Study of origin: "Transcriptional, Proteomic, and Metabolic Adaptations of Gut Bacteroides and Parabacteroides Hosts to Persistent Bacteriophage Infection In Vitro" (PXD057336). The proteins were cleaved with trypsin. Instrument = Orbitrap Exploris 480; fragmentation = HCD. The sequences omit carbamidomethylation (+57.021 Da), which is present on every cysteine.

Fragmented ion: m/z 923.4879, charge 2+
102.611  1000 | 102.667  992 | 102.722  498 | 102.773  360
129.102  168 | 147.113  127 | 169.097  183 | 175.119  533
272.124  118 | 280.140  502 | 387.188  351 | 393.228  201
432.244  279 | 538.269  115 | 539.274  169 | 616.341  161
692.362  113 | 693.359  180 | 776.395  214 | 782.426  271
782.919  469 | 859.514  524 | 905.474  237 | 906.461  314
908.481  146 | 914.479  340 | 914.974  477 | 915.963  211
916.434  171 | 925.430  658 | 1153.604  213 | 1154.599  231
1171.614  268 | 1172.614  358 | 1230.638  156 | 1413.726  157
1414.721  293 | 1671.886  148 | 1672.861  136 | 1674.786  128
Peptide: SLRESQSISIEQLAER
Conf.: 60%
Neutral mass: 1844.961 Da
Ion assignments: y1 175.119; y5 616.341; b11 1230.638; b15 1671.886; prec-H2O++ 914.479; prec-NH3++ 914.974